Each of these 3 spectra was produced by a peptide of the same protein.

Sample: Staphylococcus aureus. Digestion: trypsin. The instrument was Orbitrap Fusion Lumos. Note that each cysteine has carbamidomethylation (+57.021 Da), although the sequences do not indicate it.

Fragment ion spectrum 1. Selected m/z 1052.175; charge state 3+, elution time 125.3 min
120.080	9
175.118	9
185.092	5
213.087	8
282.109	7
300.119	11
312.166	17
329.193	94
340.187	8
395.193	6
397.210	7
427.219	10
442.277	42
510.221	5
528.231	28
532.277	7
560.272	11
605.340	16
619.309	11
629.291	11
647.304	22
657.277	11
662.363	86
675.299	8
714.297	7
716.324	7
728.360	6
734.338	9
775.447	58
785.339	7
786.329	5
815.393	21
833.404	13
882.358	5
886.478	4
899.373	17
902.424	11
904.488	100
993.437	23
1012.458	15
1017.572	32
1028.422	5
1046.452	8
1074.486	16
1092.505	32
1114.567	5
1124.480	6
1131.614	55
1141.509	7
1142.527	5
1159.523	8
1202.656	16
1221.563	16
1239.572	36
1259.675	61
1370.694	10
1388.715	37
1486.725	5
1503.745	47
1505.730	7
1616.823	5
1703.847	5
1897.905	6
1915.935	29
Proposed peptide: SPLEGYSVCVFPDSLDEGANIEIGYLPGR (0.99)
Annotation:
120.080 → imm F
175.118 → y1
185.092 → b2
213.087 → int PD
282.109 → int PDS-H2O
300.119 → int PDS
312.166 → y3-NH3
329.193 → y3
340.187 → int PLE
397.210 → int PLEG
427.219 → b4
442.277 → y4
528.231 → int PDSLD
560.272 → int PLEGY
605.340 → y5
619.309 → a6
629.291 → b6-H2O
647.304 → b6
657.277 → int PDSLDE
662.363 → y6
716.324 → b7-H2O
734.338 → b7
775.447 → y7
815.393 → b8-H2O
833.404 → b8
886.478 → y8-H2O
904.488 → y8
993.437 → b9
1017.572 → y9
1074.486 → b10-H2O
1092.505 → b10
1131.614 → y10
1202.656 → y11
1221.563 → b11-H2O
1239.572 → b11
1259.675 → y12
1370.694 → y13-H2O
1388.715 → y13
1486.725 → y14-NH3
1503.745 → y14
1616.823 → y15
1703.847 → y16
1915.935 → y18

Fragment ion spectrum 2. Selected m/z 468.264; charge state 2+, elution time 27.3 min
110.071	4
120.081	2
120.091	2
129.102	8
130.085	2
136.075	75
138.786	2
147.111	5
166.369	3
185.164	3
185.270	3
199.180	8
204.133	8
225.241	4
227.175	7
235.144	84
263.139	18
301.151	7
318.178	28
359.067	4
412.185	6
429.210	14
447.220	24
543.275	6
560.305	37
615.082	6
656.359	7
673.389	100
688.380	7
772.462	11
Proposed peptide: YVLLENGK (0.99)
Annotation:
129.102 → y1-H2O
130.085 → y1-NH3
136.075 → imm Y
147.111 → y1
199.180 → int LL-CO
204.133 → y2
227.175 → int LL
235.144 → a2
263.139 → b2
301.151 → y3-NH3
318.178 → y3
429.210 → y4-H2O
447.220 → y4
543.275 → y5-NH3
560.305 → y5
656.359 → y6-NH3
673.389 → y6
772.462 → y7

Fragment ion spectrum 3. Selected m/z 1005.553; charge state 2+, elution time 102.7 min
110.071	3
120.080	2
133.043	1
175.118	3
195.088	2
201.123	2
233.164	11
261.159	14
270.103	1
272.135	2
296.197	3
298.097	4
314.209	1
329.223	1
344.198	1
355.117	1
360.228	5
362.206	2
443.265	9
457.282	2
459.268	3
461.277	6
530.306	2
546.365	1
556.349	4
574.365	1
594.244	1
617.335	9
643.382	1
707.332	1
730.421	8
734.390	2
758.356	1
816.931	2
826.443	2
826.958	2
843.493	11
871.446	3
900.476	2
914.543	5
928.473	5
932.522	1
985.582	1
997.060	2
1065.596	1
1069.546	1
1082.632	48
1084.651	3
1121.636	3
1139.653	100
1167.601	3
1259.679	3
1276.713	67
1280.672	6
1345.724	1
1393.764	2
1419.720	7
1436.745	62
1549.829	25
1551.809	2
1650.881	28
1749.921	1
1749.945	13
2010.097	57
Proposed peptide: FIVTLCHGPAALLSAGLNR (0.99)
Annotation:
110.071 → imm H
120.080 → imm F
133.043 → imm C(cam)
175.118 → y1
195.088 → int HG
201.123 → int VT
233.164 → a2
261.159 → b2
270.103 → int CH-CO
272.135 → y2-NH3
296.197 → int IVT-H2O
298.097 → int CH
314.209 → int IVT
355.117 → int CHG
360.228 → b3
443.265 → b4-H2O
459.268 → y4
461.277 → b4
530.306 → y5
546.365 → a5
556.349 → b5-H2O
574.365 → b5
617.335 → y6
730.421 → y7
734.390 → b6
816.931 → y16-H2O^2
871.446 → b7
900.476 → a8
914.543 → y9
928.473 → b8
985.582 → y10
1065.596 → y11-NH3
1082.632 → y11
1121.636 → y12-H2O
1139.653 → y12
1167.601 → b11
1259.679 → y13-NH3
1276.713 → y13
1280.672 → b12
1393.764 → b13
1419.720 → y14-NH3
1436.745 → y14
1549.829 → y15
1650.881 → y16
1749.945 → y17
2010.097 → parent

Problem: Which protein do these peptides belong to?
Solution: Protein/nucleic acid deglycase HchA (hchA, P64312).

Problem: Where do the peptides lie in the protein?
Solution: YVLLENGK (64-71), FIVTLCHGPAALLSAGLNR (185-203), SPLEGYSVCVFPDSLDEGANIEIGYLPGR (206-234).

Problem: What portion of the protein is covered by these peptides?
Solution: Of the 292 residues in the protein, the peptides cover 56, or 19%.